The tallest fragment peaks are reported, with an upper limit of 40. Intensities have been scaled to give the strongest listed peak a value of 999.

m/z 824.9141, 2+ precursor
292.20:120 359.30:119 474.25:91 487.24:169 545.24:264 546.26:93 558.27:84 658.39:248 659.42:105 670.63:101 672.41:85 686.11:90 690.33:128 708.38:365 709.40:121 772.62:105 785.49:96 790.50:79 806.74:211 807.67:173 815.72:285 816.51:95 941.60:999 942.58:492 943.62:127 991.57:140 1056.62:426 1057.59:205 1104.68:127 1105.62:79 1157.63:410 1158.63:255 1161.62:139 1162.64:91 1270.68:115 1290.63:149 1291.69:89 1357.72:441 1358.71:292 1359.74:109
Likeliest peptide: YQSLTDPSVLGESPR (high, 99%)
Theoretical neutral mass: 1647.8104 Da
Precursor mass error: +2.0 ppm
Intensity explained: 78%
Backbone bonds with an ion: 9 of 14
Neutral mass: 1647.814 Da
Residues the ladder does not order: Y1-Q2, P7-V9, S13-R15
Explained peaks:
- y3 +SPR, 359.30
- y5 +GE, 545.24
- y6 +L, 658.39
- y9 +PSV, 941.60
- y10 +D, 1056.62
- y11 +T, 1157.63
- y12 +L, 1270.68
- y13 +S, 1357.72
- b2 +YQ, 292.20
- b6, 708.38
- b9 +PSV, 991.57
- b10 +L, 1104.68
- b11 +G, 1161.62
- b12 +E, 1290.63
- y13-H2O^2, 670.63
- b4-H2O, 474.25
- b6-H2O, 690.33
- y5 isotope, 546.26
- y6 isotope, 659.42
- b6 isotope, 709.40
- y9 isotope, 942.58
- y10 isotope, 1057.59
- b10 isotope, 1105.62
- y11 isotope, 1158.63
- b11 isotope, 1162.64
- b12 isotope, 1291.69
- y13 isotope, 1358.71

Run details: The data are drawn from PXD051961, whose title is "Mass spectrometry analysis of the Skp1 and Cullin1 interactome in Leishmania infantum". Derived from Leishmania infantum. Recorded for this sample: material: promastigote cells; genotype: parental Cas9 T7 (untagged control); treatment: anti-myc pull-down, no bait (control); extract: anti-myc immunoprecipitate, on-bead tryptic digest. Enzyme used for proteolysis: trypsin. The instrument was LTQ Orbitrap Velos, and the fragmentation method was CID. Fragment masses are of low resolution, good to about 0.5 m/z.